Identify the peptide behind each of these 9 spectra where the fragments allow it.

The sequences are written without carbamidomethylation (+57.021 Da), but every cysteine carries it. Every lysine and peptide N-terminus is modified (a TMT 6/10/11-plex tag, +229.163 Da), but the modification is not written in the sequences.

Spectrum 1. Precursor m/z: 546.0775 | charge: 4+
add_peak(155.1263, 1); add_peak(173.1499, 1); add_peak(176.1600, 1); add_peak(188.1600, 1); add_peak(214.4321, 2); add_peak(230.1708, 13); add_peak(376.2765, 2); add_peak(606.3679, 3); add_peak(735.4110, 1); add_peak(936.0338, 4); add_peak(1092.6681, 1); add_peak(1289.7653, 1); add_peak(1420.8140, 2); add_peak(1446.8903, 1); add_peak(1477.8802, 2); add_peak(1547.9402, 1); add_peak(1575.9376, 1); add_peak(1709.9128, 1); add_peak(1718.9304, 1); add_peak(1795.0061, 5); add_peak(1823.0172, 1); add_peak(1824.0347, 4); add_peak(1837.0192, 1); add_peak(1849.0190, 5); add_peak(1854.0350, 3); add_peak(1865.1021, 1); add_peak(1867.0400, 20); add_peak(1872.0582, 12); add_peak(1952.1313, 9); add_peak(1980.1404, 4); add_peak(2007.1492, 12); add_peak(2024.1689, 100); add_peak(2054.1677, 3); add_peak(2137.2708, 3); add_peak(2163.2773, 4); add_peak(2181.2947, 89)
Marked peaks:
mz,ion
376.2765,y1 +K
606.3679,y3 +TE
735.4110,y4 +E
1092.6681,y5 +K
1865.1021,y10
1446.8903,b7
1575.9376,b8 +E
1547.9402,a8
2181.2947,parent
230.1708,cleaved tag
Candidate sequences:
  STEANKKETEK, 0.90
Modified residues: only the fixed ones; Precursor error: -0.7 ppm; Cleavages seen: 5 of 10; Order not fixed by the main ion series: T2-K6, T9-E10

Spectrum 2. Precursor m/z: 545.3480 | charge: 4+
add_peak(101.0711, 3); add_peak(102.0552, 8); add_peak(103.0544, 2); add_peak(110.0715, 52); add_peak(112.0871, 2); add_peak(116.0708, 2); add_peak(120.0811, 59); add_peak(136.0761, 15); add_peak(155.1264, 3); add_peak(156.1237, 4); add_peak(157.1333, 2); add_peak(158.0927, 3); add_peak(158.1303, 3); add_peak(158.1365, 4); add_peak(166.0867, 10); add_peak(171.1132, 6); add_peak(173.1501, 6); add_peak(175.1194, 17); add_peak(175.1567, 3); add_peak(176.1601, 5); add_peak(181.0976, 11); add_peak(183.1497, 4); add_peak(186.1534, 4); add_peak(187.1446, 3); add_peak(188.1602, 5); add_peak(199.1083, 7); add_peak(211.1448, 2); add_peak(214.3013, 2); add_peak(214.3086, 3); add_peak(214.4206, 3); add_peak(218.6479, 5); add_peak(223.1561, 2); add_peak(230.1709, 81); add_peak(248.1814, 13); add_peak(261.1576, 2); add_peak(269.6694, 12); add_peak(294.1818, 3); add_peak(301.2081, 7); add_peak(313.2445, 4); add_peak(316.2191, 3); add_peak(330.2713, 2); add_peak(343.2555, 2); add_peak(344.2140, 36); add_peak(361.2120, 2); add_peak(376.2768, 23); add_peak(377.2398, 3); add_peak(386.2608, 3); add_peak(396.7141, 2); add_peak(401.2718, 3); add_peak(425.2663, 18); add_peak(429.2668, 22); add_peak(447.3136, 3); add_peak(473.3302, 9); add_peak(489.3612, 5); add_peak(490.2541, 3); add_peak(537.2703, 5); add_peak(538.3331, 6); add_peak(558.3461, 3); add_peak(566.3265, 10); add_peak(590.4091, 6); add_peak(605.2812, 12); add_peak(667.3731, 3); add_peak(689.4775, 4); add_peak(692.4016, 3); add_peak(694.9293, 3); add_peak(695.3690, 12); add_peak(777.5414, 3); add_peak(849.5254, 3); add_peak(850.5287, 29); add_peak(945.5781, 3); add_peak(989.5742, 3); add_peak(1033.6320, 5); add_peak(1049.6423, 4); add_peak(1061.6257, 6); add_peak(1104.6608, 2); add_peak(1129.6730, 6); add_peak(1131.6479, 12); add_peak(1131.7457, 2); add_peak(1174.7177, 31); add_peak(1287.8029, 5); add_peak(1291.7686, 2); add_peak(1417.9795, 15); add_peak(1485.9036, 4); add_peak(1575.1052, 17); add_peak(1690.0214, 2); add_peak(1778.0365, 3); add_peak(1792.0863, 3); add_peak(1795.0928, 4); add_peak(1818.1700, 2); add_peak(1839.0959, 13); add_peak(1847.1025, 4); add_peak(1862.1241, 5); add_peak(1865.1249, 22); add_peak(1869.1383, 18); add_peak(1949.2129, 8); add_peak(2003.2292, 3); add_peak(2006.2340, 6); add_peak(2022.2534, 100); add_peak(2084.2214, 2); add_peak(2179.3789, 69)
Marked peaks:
mz,ion
376.2768,y1 +K
489.3612,y2 +L
590.4091,y3 +T
689.4775,y4 +V
1818.1700,y10
361.2120,b1 +M
490.2541,b2 +E
605.2812,b3 +D
1690.0214,b9
102.0552,imm E
230.1709,cleaved tag
Candidate sequences:
  MEDGKLKVTLK, 0.90
Modified residues: only the fixed ones; Precursor error: +0.0 ppm; Cleavages seen: 7 of 10; Order not fixed by the main ion series: G4-K7

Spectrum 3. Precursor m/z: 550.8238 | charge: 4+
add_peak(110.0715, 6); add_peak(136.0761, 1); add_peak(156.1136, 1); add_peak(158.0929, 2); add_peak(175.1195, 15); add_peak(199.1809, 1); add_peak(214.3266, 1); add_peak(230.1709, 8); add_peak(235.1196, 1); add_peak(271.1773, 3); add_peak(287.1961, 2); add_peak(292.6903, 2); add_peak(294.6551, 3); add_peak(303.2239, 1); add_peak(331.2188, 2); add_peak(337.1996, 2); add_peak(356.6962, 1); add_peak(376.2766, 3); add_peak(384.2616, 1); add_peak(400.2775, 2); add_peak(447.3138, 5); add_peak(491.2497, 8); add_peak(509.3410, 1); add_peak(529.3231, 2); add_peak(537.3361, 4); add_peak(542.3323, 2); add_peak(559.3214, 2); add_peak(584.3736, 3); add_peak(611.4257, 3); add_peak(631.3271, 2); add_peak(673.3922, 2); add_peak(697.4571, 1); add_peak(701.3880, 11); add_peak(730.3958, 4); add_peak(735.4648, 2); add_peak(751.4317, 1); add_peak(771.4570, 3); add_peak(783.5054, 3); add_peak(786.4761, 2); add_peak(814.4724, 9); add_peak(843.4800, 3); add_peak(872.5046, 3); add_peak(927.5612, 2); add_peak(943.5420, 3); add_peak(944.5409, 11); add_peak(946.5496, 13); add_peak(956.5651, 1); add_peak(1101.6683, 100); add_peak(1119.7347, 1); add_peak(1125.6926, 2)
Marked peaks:
mz,ion
376.2766,y1 +K
1119.7347,y5
287.1961,b1 +G
400.2775,b2 +I
537.3361,b3 +H
751.4317,b5 +VD
509.3410,a3
110.0715,imm H
230.1709,cleaved tag
Candidate sequences:
  GIHVDQSDLLCKK, 0.90
Modified residues: only the fixed ones; Precursor error: +0.3 ppm; Cleavages seen: 6 of 12; Order not fixed by the main ion series: V4-D5, Q6-D8, L9-K12

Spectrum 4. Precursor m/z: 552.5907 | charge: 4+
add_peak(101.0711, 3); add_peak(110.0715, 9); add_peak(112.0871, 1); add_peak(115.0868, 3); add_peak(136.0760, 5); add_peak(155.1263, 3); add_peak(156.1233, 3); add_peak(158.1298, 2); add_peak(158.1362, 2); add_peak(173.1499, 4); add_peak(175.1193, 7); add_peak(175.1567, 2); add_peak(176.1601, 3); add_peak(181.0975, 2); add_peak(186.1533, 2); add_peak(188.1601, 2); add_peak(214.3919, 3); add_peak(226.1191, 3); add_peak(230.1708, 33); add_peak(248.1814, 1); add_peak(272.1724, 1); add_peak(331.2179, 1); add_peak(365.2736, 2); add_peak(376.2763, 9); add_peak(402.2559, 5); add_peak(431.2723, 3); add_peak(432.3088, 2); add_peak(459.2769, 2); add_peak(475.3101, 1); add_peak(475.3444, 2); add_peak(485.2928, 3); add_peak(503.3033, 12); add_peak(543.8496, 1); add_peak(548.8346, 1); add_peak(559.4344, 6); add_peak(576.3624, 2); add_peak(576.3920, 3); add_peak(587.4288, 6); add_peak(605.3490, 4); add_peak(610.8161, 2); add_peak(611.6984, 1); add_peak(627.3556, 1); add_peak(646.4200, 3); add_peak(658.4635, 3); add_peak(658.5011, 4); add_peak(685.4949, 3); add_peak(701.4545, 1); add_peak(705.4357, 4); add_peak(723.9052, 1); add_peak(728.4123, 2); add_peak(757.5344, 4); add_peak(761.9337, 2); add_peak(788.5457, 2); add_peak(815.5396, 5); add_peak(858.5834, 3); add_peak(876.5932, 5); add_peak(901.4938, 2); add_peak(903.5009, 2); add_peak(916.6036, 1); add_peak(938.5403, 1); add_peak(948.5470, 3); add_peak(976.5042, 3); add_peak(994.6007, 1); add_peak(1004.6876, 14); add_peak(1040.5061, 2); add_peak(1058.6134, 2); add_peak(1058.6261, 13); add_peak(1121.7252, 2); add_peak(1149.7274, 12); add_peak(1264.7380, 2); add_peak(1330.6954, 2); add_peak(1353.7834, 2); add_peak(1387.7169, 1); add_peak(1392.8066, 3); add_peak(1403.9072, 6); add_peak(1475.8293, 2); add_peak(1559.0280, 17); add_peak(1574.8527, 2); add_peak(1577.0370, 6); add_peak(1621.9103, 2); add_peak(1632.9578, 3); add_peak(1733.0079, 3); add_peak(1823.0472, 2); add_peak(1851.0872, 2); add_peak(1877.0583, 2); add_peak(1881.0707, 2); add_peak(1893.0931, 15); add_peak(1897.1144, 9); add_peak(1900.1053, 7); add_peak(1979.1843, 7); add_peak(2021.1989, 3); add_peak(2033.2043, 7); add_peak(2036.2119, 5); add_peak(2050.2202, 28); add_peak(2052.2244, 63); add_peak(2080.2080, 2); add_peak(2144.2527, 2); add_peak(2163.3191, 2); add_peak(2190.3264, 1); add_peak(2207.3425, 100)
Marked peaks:
mz,ion
376.2763,y1 +K
475.3444,y2 +V
576.3920,y3 +T
705.4357,y4 +E
1149.7274,y6 +SK
1392.8066,y8 +QD
587.4288,b1 +K
815.5396,b3 +VE
1058.6261,b5 +QD
1733.0079,b9
559.4344,a1
658.5011,a2
2207.3425,parent
101.0711,imm Q
230.1708,cleaved tag
Candidate sequences:
  KVEQDSKETVK, 0.90
Modified residues: only the fixed ones; Precursor error: -0.3 ppm; Cleavages seen: 7 of 10; Order not fixed by the main ion series: V2-E3, Q4-D5, S6-K7

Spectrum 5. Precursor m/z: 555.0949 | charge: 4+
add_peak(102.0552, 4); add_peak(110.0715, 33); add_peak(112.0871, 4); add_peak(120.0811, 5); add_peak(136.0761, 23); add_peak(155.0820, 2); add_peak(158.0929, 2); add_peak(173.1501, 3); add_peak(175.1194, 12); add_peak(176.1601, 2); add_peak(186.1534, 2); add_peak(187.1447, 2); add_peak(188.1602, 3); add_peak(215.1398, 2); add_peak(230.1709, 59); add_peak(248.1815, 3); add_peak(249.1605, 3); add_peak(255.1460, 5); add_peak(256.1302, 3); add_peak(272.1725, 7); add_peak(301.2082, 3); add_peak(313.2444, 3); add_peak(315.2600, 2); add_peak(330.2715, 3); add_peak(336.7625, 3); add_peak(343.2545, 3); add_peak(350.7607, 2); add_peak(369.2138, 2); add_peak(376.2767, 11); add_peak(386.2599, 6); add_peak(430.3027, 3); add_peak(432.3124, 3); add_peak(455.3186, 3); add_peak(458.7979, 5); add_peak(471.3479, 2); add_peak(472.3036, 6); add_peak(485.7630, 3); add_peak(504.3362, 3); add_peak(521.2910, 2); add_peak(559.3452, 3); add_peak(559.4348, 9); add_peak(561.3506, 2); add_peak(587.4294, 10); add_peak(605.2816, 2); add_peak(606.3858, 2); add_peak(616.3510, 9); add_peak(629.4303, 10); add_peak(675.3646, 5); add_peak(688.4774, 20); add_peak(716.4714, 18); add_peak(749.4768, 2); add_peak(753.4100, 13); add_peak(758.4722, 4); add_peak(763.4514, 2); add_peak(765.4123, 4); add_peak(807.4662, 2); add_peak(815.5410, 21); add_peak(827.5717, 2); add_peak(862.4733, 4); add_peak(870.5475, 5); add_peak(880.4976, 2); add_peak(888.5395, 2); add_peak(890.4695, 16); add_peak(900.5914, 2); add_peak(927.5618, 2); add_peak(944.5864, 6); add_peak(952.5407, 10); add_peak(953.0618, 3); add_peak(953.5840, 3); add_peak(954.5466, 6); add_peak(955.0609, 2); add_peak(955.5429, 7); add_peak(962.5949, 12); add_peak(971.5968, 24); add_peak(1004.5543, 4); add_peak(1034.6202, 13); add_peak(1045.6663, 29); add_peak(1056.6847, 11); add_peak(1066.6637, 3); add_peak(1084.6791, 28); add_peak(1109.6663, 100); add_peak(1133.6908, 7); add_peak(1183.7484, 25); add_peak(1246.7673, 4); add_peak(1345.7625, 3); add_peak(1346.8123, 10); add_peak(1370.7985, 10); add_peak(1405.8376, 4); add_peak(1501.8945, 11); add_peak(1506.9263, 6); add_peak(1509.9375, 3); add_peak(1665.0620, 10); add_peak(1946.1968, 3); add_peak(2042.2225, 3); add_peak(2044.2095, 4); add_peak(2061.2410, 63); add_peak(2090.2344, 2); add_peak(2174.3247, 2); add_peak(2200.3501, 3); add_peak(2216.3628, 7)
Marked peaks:
mz,ion
175.1194,y1 +R
272.1725,y2 +P
629.4303,y3 +K
758.4722,y4 +E
1034.6202,y6 +YI
1133.6908,y7 +V
1246.7673,y8 +L
1501.8945,y11 +PGT
587.4294,b1 +K
716.4714,b2 +E
870.5475,b4 +PG
971.5968,b5 +T
1084.6791,b6 +L
1183.7484,b7 +V
1346.8123,b8 +Y
1946.1968,b11 +IEK
158.0929,y1-NH3
255.1460,y2-NH3
807.4662,y12-NH3²⁺
953.5840,b5-H2O
1066.6637,b6-H2O
559.4348,a1
688.4774,a2
1056.6847,a6
256.1302,internal PGT
369.2138,internal PGTL
763.4514,internal YIEK
102.0552,imm E
112.0871,imm R-NH3
136.0761,imm Y
230.1709,cleaved tag
Candidate sequences:
  KEPGTLVYIEKPR, 0.99
Modified residues: only the fixed ones; Precursor error: +0.2 ppm; Cleavages seen: 11 of 12; Order not fixed by the main ion series: P3-G4

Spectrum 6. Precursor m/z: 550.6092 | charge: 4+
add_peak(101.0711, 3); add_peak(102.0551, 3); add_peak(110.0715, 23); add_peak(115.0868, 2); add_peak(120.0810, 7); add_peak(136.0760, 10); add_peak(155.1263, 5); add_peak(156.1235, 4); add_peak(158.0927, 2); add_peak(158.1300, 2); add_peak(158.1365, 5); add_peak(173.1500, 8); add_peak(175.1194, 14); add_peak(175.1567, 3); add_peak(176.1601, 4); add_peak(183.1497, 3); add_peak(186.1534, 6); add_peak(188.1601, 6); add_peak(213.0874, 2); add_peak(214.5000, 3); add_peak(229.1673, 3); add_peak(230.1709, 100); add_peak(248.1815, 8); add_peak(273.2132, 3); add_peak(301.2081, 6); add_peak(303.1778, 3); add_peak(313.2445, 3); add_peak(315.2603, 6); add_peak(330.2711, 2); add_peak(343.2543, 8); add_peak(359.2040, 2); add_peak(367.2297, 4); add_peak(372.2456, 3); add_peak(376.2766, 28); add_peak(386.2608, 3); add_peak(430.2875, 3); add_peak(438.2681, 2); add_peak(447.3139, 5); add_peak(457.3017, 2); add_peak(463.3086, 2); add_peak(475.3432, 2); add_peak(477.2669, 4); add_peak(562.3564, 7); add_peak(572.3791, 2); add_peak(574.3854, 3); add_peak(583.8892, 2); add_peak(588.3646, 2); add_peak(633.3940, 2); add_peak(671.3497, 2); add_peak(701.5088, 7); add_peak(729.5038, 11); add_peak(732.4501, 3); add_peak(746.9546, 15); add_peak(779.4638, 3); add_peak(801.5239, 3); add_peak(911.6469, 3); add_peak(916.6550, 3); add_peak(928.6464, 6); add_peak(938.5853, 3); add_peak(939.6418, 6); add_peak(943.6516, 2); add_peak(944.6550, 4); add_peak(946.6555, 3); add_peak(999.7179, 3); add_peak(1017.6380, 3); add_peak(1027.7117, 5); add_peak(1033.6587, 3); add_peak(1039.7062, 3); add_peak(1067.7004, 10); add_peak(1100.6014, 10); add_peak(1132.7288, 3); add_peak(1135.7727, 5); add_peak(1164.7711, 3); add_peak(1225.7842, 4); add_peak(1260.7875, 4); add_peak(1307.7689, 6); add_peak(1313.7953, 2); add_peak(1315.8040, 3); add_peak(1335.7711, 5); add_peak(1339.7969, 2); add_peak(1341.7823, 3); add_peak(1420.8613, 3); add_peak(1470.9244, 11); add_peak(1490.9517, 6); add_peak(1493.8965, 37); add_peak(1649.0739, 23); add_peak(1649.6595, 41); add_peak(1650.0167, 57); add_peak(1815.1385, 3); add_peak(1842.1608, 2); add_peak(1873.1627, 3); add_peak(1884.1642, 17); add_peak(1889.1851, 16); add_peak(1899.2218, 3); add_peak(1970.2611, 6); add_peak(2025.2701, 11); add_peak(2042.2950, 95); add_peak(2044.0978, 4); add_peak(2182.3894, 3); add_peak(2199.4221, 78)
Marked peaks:
mz,ion
376.2766,y1 +K
562.3564,y2 +W
1033.6587,y4 +NK
1132.7288,y5 +V
1260.7875,y6 +Q
1470.9244,y8 +PL
1899.2218,y10 +AK
301.2081,b1 +A
372.2456,b2 +A
729.5038,b3 +K
939.6418,b5 +PL
1067.7004,b6 +Q
583.8892,b7²⁺ +V
273.2132,a1
701.5088,a3
911.6469,a5
1039.7062,a6
2199.4221,parent
101.0711,imm Q
230.1709,cleaved tag
Candidate sequences:
  AAKPLQVNKWK, 0.90
Modified residues: only the fixed ones; Precursor error: +0.1 ppm; Cleavages seen: 8 of 10; Order not fixed by the main ion series: P4-L5, N8-K9

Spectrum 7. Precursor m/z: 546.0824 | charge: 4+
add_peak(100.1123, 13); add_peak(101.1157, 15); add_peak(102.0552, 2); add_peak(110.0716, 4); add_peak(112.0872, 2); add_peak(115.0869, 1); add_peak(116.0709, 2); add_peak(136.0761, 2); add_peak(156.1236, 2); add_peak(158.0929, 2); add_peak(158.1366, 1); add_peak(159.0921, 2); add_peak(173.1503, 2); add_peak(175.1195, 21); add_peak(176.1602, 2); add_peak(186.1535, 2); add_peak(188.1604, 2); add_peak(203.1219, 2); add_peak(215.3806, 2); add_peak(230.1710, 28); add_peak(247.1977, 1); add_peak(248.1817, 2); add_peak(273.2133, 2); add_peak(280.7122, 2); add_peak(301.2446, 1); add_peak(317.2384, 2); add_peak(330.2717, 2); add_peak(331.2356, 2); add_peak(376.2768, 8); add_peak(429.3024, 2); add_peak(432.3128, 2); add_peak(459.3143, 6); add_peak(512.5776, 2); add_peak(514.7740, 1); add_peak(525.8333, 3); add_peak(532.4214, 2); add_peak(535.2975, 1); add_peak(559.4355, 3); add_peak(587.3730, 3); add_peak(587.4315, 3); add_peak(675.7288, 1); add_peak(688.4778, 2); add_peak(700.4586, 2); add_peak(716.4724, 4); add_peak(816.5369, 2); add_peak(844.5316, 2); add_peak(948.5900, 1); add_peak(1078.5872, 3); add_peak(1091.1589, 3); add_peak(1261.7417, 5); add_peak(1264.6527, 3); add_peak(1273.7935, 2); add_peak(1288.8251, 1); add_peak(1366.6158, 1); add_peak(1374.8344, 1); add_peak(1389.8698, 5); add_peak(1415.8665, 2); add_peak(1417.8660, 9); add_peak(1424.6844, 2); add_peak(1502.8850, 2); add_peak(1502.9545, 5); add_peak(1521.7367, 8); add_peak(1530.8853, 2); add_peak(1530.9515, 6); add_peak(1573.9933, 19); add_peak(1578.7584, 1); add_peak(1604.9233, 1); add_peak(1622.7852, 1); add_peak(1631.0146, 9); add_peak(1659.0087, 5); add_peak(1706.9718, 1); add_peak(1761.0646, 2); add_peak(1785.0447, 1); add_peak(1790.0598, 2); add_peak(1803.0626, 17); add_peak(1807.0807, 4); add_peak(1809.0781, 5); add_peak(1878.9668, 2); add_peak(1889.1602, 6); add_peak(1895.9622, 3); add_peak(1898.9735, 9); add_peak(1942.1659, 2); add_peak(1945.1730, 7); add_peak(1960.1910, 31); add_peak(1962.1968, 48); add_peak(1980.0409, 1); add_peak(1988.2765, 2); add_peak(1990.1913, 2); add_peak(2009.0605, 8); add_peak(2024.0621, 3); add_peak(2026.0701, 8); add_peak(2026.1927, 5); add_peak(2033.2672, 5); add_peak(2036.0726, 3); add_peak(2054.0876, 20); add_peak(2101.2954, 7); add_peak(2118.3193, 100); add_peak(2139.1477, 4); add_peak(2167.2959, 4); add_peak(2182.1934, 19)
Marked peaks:
mz,ion
376.2768,y1 +K
587.4315,b1 +K
716.4724,b2 +E
844.5316,b3 +Q
1288.8251,b5 +SK
1417.8660,b6 +E
1530.9515,b7 +L
1659.0087,b8 +Q
459.3143,y2-CH4SO
587.3730,y3-CH4SO
700.4586,y4-CH4SO
1273.7935,y7-CH4SO
1530.8853,y9-CH4SO
559.4355,a1
688.4778,a2
816.5369,a3
1389.8698,a6
1502.9545,a7
1631.0146,a8
1091.1589,parent²⁺
102.0552,imm E
230.1710,cleaved tag
Candidate sequences:
  KEQSKELQM(ox)K, 0.90
Modified residues: oxidation on M9; Precursor error: -0.2 ppm; Cleavages seen: 8 of 9; Order not fixed by the main ion series: S4-K5

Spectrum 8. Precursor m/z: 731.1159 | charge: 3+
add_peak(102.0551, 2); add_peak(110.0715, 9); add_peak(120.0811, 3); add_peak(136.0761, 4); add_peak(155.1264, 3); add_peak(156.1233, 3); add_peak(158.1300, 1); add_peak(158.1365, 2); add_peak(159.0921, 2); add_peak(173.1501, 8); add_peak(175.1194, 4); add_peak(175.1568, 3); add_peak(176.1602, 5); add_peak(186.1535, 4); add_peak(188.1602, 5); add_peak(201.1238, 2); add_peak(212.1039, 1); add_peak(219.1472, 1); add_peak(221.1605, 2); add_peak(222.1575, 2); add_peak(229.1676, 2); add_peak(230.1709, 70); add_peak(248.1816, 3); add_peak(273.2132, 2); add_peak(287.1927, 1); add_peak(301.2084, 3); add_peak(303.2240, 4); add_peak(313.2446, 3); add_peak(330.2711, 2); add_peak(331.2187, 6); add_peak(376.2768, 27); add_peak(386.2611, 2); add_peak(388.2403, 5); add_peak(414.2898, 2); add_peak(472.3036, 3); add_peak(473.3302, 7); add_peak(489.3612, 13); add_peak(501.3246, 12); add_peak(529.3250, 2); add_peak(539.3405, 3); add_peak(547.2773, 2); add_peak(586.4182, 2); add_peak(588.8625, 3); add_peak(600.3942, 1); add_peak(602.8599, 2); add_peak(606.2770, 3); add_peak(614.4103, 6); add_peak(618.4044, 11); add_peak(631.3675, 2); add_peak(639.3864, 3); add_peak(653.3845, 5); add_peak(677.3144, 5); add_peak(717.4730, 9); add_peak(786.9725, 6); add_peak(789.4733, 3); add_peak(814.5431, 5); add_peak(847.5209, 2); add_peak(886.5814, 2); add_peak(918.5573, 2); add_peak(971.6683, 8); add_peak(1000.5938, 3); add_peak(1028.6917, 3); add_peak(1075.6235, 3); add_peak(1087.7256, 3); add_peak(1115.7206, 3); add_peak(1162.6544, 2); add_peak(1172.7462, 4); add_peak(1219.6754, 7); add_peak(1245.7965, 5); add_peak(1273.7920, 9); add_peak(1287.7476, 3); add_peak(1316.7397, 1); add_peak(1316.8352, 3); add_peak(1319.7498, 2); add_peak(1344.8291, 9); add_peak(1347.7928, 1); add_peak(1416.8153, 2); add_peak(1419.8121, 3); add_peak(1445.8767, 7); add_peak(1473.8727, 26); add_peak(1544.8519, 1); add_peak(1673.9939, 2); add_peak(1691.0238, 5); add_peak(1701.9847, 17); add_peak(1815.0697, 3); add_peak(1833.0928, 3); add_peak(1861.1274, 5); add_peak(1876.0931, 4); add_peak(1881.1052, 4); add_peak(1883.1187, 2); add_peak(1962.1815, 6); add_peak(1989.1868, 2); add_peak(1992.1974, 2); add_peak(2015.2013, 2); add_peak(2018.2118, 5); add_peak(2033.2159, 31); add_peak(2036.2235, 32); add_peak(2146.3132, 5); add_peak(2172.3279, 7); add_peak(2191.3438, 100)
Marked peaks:
mz,ion
175.1194,y1 +R
331.2187,y2 +R
388.2403,y3 +G
501.3246,y4 +L
1245.7965,y8
1815.0697,y13
1691.0238,b10
1861.1274,b12 +LG
1316.7397,b9-NH3
1673.9939,b10-NH3
1000.5938,b13-NH3²⁺
2191.3438,parent
110.0715,imm H
120.0811,imm F
230.1709,cleaved tag
Candidate sequences:
  FVTQIQHIHKLGRR, 0.60
  none of these, 0.40

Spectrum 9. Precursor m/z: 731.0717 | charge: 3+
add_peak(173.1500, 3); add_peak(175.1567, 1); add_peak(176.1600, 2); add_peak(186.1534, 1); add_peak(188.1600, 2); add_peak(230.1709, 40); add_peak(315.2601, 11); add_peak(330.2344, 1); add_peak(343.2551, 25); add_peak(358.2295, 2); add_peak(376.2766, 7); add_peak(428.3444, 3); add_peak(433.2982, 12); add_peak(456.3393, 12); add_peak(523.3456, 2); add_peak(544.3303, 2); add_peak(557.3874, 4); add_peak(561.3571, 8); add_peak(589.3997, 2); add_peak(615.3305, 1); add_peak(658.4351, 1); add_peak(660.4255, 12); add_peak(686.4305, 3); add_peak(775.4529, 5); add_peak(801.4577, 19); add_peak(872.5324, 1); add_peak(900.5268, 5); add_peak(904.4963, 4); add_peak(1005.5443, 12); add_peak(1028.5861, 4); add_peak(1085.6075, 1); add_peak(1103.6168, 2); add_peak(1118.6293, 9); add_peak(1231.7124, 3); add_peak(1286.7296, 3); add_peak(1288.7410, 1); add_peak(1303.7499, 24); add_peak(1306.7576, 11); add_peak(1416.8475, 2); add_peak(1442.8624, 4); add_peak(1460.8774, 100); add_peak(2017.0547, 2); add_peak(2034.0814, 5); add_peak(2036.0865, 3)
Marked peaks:
mz,ion
376.2766,y1 +K
523.3456,y2 +F
358.2295,b1 +Q
615.3305,b3 +QE
330.2344,a1
230.1709,cleaved tag
Candidate sequences:
  QQEYEEQFKFK, 0.90
Modified residues: only the fixed ones; Precursor error: +0.1 ppm; Cleavages seen: 4 of 10; Order not fixed by the main ion series: Q2-E3, Y4-K9

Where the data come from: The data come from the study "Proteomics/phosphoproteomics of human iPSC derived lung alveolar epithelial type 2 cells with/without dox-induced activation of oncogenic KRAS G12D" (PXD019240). Sample from Homo sapiens. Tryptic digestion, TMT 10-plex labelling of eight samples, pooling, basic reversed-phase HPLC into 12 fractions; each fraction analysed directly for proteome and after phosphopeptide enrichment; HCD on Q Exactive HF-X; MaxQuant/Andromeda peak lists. The proteins underwent trypsin digestion. Instrument for these spectra: Q Exactive HF-X. Peaks come from MaxQuant's processed lists, in which most multiply charged fragments are given as 1+.